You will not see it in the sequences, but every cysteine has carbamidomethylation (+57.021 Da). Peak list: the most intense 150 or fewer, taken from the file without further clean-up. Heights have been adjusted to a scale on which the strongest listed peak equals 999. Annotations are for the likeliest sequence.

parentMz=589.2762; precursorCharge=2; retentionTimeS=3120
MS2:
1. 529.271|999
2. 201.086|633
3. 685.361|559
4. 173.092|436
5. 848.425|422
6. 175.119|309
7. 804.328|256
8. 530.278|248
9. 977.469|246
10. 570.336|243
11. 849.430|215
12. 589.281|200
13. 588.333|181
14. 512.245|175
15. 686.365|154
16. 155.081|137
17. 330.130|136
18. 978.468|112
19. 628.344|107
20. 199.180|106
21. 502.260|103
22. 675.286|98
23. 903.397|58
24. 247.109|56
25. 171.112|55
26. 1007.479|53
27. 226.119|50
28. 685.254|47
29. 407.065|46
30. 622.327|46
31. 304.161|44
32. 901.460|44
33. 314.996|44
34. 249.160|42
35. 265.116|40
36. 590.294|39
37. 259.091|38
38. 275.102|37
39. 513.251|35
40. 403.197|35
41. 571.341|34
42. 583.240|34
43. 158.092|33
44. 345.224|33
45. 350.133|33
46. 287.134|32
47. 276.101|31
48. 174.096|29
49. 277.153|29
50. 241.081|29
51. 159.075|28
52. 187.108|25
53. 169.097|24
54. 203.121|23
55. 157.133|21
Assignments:
y1-NH3: 158.092
a2: 173.092
a2 isotope: 174.096
y1: 175.119
b2: 201.086
internal PQ: 226.119
internal EE-H2O: 241.081
internal EE: 259.091
y2-NH3: 287.134
y2: 304.161
b3: 330.130
internal EYG: 350.133
y4-NH3: 512.245
y4-NH3 isotope: 513.251
y4: 529.271
y4 isotope: 530.278
precursor 2+: 589.281
y5: 628.344
y6: 685.361
y6 isotope: 686.365
y7: 848.425
y7 isotope: 849.430
y8: 977.469
y8 isotope: 978.468
Peptide: AEEYGVPQER
Match confidence: very high
Modifications: none
Chemical formula: C50H76N14O19
Precursor mass error: -2.8 ppm
Matched intensity: 72%
Protein match: DNA (cytosine-5-)-methyltransferase (SPO1049, Q5LUK5)
Position in protein: 155-164
Organism: Ruegeria pomeroyi
Stretches of unproven order: A1-E2, P7-Q8

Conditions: Species in the dataset: Alteromonas macleodii and Ruegeria pomeroyi DSS-3. Conditions of this sample: strain: DSS-3; material: cells; medium: acetate. Digested with trypsin. Instrument of acquisition: Orbitrap Fusion.